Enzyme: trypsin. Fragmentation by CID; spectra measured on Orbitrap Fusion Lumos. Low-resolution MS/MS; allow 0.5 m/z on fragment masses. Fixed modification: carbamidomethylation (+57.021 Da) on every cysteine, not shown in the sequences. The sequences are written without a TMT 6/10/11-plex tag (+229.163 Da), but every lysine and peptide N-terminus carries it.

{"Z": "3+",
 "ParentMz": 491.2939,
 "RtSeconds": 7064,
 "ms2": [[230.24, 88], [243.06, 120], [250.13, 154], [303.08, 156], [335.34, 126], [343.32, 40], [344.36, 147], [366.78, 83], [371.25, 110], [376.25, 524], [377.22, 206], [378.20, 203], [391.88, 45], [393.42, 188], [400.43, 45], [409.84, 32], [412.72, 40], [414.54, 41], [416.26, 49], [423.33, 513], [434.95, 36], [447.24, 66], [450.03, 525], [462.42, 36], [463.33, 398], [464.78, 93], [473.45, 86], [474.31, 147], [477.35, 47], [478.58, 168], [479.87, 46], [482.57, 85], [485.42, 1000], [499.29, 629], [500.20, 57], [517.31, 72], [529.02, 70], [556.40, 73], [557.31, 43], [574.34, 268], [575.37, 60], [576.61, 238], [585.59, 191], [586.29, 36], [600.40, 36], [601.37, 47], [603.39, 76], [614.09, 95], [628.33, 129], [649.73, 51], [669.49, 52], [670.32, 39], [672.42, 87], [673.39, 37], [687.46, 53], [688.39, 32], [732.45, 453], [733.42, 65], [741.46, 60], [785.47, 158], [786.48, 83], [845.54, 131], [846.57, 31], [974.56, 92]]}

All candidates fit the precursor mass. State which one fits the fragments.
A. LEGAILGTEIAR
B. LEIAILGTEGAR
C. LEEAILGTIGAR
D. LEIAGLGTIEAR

C (LEEAILGTIGAR).

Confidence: near certain
Labelled peaks:
* 485.42 = parent-H2O³⁺
* 499.29 = y5-H2O
* 450.03 = b6²⁺
* 574.34 = y6
* 576.61 = b9-H2O²⁺
* 585.59 = b9²⁺
* 393.42 = b5²⁺
* 478.58 = b7²⁺
* 785.47 = b5
* 303.08 = y3
* 344.36 = y7²⁺
* 335.34 = y7-H2O²⁺
* 614.09 = b10²⁺
* 672.42 = b4
* 786.48 = b5 iso1
* 517.31 = y5
* 529.02 = b8²⁺
* 575.37 = y6 iso1
* 500.20 = y5-H2O iso1
* 687.46 = y7
* 416.26 = y4
* 601.37 = b3
* 343.32 = b1
* 673.39 = b4 iso1